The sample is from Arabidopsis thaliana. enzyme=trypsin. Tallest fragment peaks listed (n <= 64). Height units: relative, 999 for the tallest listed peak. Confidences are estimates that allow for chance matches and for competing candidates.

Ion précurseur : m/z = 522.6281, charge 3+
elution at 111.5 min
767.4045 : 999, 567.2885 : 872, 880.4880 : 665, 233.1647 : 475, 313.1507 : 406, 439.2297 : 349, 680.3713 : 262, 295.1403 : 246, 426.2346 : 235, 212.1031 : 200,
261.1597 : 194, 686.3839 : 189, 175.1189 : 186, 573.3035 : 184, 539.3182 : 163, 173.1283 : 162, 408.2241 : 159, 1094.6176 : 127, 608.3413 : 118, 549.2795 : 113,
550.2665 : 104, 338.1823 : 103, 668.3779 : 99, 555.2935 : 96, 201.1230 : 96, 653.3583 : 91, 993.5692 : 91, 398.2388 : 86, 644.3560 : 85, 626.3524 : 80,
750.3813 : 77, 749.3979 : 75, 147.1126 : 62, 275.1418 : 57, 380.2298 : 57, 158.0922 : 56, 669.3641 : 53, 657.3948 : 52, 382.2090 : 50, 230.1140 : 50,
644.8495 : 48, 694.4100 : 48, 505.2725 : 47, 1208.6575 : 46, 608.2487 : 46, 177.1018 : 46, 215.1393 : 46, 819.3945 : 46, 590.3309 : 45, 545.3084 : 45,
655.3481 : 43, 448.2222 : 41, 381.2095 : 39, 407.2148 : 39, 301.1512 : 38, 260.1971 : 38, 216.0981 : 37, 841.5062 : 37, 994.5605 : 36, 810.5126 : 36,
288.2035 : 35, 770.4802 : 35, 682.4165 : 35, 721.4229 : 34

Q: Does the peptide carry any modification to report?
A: Negative.

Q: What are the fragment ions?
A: 175.1189 y_1+ +R; 338.1823 y_2+ +Y; 439.2297 y_3+ +T; 567.2885 y_4+ +Q; 680.3713 y_5+ +I; 767.4045 y_6+ +S; 880.4880 y_7+ +I; 993.5692 y_8+ +I; 1094.6176 y_9+ +T; 1208.6575 y_10+ +N; 653.3583 y_11++ +P; 261.1597 b_2+ +LF; 573.3035 b_5+ +PNT; 686.3839 b_6+ +I; 158.0922 y_1-NH3+; 549.2795 y_4-H2O+; 550.2665 y_4-NH3+; 275.1418 y_4-H2O++; 749.3979 y_6-H2O+; 750.3813 y_6-NH3+; 644.3560 y_11-H2O++; 644.8495 y_11-NH3++; 555.2935 b_5-H2O+; 668.3779 b_6-H2O+; 669.3641 b_6-NH3+; 233.1647 a_2+; 545.3084 a_5+; 173.1283 int. IS-CO; 201.1230 int. IS; 212.1031 int. PN; 215.1393 int. TI; 216.0981 int. NT; 230.1140 int. QT; 295.1403 int. PNT-H2O; 313.1507 int. PNT; 426.2346 int. PNTI; 539.3182 int. PNTII; 626.3524 int. PNTIIS

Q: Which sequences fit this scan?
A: LFPNTIISIQTYR - firm, 99%

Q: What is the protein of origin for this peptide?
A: Spliceosome-associated protein 130 A (SAP130A, P0DKL4), residues 983 to 995 (shared; other genes: 2).

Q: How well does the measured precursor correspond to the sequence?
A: Expected m/z 522.6277; deviation +0.7 ppm.

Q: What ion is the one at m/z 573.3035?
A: The signal at m/z 573.3035 corresponds to b_5+, namely the first 5 residues (LFPNT), charge 1+.